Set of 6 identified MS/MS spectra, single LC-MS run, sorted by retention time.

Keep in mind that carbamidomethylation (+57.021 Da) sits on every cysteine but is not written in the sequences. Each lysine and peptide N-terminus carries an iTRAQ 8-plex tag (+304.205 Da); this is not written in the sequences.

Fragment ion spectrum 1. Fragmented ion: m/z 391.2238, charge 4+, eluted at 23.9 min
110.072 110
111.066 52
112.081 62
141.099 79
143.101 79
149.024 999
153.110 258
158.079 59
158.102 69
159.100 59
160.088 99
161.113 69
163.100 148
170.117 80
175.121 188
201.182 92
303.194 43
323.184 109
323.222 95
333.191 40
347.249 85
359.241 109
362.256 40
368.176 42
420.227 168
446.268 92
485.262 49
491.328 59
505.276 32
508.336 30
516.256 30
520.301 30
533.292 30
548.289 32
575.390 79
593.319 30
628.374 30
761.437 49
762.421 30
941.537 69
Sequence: DQPRPAFSAIR
Confidence: fairly high
Marked peaks:
- y1+, 175.121
- y3+, 359.241
- y4+, 446.268
- a2+, 520.301
- b2+, 548.289
- b8-H2O++, 593.319
- y7+, 761.437

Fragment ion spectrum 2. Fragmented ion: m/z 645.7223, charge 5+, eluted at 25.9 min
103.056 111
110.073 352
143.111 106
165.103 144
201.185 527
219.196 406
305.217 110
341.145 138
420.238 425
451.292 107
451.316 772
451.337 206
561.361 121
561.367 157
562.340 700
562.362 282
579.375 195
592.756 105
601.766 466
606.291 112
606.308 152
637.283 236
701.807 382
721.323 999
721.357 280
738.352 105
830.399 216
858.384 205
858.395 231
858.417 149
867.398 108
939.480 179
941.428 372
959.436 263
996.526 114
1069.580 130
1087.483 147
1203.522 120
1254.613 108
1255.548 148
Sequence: DGEDHTQDAELVETRPAGDGTFQK
Confidence: fairly high
Marked peaks:
- Imm-H, 110.073
- internal PAGD, 341.145
- b1+, 420.238
- y1+, 451.316
- y2-H2O+, 561.367
- y2-NH3+, 562.340
- y2+, 579.375
- b8-H2O++, 592.756
- b8++, 601.766
- b3+, 606.308
- b9++, 637.283
- b10++, 701.807
- b4+, 721.323
- a5+, 830.399
- b5+, 858.395
- b6-H2O+, 941.428
- b6+, 959.436
- b7+, 1087.483
- b9-H2O+, 1255.548

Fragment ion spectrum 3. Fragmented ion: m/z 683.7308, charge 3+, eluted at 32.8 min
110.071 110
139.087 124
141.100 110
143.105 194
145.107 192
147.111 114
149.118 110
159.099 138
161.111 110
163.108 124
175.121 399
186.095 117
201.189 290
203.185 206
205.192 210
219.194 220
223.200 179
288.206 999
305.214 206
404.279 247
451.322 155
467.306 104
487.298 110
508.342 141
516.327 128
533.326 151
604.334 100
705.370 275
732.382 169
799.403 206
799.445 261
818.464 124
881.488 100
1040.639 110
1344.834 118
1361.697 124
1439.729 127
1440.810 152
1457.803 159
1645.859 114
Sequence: VEGDLKGPEIDLR
Confidence: high
Marked peaks:
- y1+, 175.121
- y2+, 288.206
- intact tag, 305.214
- b1+, 404.279
- y4+, 516.327
- b2+, 533.326
- b4+, 705.370
- y7+, 799.445
- b5+, 818.464
- b11++, 881.488
- y9+, 1344.834

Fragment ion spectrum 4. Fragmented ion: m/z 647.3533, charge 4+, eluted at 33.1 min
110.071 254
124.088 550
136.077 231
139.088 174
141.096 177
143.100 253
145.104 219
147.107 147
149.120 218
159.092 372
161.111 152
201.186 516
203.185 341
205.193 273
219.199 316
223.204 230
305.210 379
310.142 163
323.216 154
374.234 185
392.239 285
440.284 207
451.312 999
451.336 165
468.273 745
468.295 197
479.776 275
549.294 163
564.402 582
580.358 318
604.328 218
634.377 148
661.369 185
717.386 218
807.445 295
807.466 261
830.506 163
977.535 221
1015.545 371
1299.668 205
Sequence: SPDLLM(+15.99)HQGPPDTAEIIK
Confidence: fairly high
Marked peaks:
- Imm-H, 110.071
- intact tag, 305.210
- internal PPD, 310.142
- b1+, 392.239
- y1+, 451.312
- y2+, 564.402
- b3+, 604.328
- b5+, 830.506
- b6+, 977.535
- b9+, 1299.668

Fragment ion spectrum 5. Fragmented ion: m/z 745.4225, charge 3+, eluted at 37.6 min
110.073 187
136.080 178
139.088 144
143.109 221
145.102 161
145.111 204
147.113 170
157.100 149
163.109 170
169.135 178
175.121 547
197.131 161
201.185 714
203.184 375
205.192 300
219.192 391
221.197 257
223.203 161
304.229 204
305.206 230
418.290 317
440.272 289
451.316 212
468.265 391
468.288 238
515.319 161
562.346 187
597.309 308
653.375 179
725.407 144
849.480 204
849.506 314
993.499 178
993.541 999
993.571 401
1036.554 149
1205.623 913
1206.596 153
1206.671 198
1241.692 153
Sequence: YEKPDGSPVFIAFR
Confidence: fairly high
Marked peaks:
- y1+, 175.121
- a1+, 440.272
- b3++, 515.319
- b2+, 597.309
- y5+, 653.375
- y7+, 849.506
- y9+, 993.541
- y11+, 1205.623
- b5+, 1241.692

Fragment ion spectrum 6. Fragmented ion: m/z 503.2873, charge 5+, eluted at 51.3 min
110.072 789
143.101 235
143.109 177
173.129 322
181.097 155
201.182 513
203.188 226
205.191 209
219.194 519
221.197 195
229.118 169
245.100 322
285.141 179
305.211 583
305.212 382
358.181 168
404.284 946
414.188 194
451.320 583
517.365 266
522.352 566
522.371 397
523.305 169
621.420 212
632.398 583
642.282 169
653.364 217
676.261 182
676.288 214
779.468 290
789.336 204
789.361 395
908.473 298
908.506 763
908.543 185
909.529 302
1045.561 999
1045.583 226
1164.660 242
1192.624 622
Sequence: VLDFEHFLPM(+15.99)LQTVAK
Confidence: high
Marked peaks:
- Imm-H, 110.072
- internal LD, 229.118
- intact tag, 305.212
- internal LPM(+15.99), 358.181
- b1+, 404.284
- y1+, 451.320
- b2+, 517.365
- y2+, 522.352
- y3+, 621.420
- b3+, 632.398
- b8++, 653.364
- b4+, 779.468
- b5+, 908.506
- b6+, 1045.561
- b7+, 1192.624

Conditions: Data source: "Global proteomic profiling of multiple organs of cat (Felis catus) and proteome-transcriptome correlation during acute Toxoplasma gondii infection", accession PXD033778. Organism of origin: Felis catus. Recorded for this sample: time: 7 days post-infection. Peptides were produced with trypsin as the protease. Acquired on TripleTOF 5600.